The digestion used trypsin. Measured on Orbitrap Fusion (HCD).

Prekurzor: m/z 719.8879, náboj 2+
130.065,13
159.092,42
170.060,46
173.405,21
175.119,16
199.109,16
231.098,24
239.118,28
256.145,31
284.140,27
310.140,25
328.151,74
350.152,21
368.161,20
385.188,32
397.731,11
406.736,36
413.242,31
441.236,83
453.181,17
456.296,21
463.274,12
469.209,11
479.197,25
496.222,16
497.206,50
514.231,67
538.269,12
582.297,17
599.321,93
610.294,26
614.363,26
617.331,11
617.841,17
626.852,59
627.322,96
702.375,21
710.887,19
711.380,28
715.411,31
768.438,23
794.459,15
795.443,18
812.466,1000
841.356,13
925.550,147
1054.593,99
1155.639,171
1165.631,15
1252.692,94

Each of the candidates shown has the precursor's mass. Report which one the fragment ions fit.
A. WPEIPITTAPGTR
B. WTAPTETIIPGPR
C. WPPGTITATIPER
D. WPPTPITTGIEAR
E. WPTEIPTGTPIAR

E
b and y ions that find a matching peak: 5 for A, 3 for B, 5 for C, 5 for D and 16 for E.

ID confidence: very strong
Peak annotations:
175.119	y1
456.296	y4
614.363	y6
715.411	y7
812.466	y8
406.736	y8++
925.550	y9
463.274	y9++
1054.593	y10
1155.639	y11
1252.692	y12
626.852	y12++
284.140	b2
385.188	b3
514.231	b4
627.322	b5
794.459	y8-H2O
795.443	y8-NH3
397.731	y8-H2O++
617.841	y12-H2O++
496.222	b4-H2O
256.145	a2
599.321	a5
710.887	parent-H2O++
711.380	parent-NH3++
199.109	internal PT
231.098	internal TE
310.140	internal PTE-H2O
328.151	internal PTE
441.236	internal PTEI
159.092	W immonium